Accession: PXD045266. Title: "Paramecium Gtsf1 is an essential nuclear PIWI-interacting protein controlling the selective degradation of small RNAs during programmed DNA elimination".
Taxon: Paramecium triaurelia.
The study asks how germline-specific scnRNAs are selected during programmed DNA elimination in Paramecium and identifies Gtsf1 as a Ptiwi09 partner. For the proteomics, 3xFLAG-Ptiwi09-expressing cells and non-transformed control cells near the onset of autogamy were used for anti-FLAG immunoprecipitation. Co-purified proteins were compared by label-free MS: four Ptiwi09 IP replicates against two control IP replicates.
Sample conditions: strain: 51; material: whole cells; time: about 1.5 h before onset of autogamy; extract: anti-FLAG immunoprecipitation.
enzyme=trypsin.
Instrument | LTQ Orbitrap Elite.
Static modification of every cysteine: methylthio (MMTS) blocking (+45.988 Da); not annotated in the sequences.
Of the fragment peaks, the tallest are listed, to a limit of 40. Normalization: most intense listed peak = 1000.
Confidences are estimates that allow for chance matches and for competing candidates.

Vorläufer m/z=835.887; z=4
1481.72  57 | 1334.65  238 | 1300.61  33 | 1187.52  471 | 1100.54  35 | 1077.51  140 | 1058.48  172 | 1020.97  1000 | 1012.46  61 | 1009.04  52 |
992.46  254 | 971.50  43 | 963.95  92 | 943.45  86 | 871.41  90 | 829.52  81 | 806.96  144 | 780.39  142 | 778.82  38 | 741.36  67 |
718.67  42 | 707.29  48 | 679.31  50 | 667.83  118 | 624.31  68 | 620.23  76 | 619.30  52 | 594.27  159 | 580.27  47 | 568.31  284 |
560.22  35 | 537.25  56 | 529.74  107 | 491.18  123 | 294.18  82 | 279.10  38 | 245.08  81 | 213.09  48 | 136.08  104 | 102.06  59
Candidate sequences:
  KPNDIPDYDEIGGGQEMFPHEYAISGWFK, probability 50%
  KPNDLPDYDEIGGGQEMFPHEYAISGWFK, probability 50%
Fragment assignments (top candidate): 102.06 Imm-E; 136.08 Imm-Y; 213.09 internal PD; 245.08 internal DE; 279.10 internal DY; 294.18 y2; 491.18 internal PDYD; 529.74 b9++; 568.31 b5; 594.27 b10++; 619.30 y10++; 624.31 y5; 667.83 y11++; 718.67 y19+++; 741.36 y12++; 780.39 b7; 871.41 y14++; 943.45 b8; 963.95 y16++; 971.50 y8; 992.46 y17++; 1012.46 y18-NH3++; 1020.97 y18++; 1058.48 b9; 1077.51 y19++; 1100.54 y9; 1187.52 b10; 1300.61 b11; 1334.65 y11; 1481.72 y12